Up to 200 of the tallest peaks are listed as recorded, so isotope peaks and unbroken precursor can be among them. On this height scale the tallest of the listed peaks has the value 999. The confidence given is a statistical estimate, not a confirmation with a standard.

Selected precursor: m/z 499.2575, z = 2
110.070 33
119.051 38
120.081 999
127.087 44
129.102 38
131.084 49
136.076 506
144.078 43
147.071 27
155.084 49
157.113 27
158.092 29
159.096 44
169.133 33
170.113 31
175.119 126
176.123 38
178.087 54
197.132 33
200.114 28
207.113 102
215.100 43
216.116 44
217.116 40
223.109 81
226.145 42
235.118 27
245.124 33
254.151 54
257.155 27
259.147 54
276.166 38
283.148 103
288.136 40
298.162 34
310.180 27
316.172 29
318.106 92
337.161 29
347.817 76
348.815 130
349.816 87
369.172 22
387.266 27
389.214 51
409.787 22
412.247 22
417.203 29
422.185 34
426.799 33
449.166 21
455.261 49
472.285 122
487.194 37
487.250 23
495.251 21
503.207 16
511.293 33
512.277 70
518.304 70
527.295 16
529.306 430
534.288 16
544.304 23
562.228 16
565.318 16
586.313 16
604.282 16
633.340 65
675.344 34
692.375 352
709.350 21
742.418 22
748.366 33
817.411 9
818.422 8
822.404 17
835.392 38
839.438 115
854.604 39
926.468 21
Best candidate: ASFYGPVTR (0.99)
Elemental formula: C46H68N12O13 | Calculated mass: 996.5029 Da | Precursor mass error: -2.4 ppm | Explained intensity: 55% | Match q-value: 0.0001 | Source protein: Ribosomal RNA small subunit methyltransferase A (rsmA, Q8NRY1) | Protein positions: 181-189 | Taxon: Corynebacterium glutamicum | Precursor neutral mass: 996.500 Da
Fragment assignments:
120.08 immonium F
136.08 immonium Y
529.31 y5
692.38 y6
175.12 y1
472.29 y4
839.44 y7
512.28 y5-NH3
455.26 y4-NH3
288.14 b3-H2O
276.17 y2
176.12 y1 iso1
675.34 y6-NH3
511.29 y5-H2O
158.09 y1-NH3
926.47 y8
822.40 y7-NH3

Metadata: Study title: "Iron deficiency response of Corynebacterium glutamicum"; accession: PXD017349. The origin of the sample is Corynebacterium glutamicum ATCC 13032. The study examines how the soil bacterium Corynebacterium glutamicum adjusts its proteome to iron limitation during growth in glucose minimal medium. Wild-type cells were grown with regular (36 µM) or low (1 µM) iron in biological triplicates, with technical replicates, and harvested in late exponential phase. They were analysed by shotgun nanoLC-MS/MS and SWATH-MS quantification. Conditions of this sample: strain: ATCC 13032; genotype: wild type; material: cells; medium: glucose minimal medium; time: late exponential phase; treatment: regular iron; dose: 36 µM iron. The digestion used trypsin. Instrument used: TripleTOF 6600.